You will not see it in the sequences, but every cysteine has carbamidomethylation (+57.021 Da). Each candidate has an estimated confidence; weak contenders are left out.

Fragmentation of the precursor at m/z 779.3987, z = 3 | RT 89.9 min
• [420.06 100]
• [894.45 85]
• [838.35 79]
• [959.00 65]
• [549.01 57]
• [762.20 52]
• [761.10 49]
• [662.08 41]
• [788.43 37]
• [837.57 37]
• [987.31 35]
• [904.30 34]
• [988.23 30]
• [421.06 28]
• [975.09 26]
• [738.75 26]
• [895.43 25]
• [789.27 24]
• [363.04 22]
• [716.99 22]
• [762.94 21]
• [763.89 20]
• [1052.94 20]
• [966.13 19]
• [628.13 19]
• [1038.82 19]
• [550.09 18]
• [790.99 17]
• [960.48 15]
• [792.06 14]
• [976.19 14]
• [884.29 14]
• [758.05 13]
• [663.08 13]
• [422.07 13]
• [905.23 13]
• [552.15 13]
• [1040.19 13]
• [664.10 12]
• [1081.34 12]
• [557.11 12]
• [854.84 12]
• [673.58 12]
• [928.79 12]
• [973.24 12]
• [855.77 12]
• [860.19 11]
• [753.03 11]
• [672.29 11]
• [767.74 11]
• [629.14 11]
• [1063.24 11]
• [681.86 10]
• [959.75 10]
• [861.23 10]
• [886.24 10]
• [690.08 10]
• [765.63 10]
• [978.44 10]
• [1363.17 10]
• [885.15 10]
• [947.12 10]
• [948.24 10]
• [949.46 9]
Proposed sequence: VSQELAYLASDADLVVLEGMGR (confidence 0.99)
Elemental formula: C101H166N26O35S
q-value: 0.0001
Measured neutral mass: 2335.174 Da
Stretches of unproven order: V1-E4, Y7-L8, A9-D13
Fragment ions: 363.04: y(3), 420.06: y(4), 421.06: y(4) M+1, 549.01: y(5), 550.09: y(5) M+1, 557.11: b(5), 628.13: b(6), 662.08: y(6), 663.08: y(6) M+1, 716.99: y(14)(2+), 738.75: b(14)(2+), 761.10: y(7), 788.43: b(15)(2+), 838.35: b(16)(2+), 854.84: y(16)(2+), 860.19: y(8), 886.24: b(8)-H2O, 894.45: b(17)(2+), 904.30: b(8), 905.23: b(8) M+1, 947.12: y(18)(2+), 959.00: b(18)(2+), 973.24: y(9), 978.44: b(19)-H2O(2+), 987.31: b(19)(2+), 1052.94: b(20)(2+), 1081.34: b(21)(2+)

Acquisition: The protein sample was treated with trypsin for digestion. The peptide ions were fragmented by CID. Fragments were measured at unit resolution, so match them within 0.5 m/z.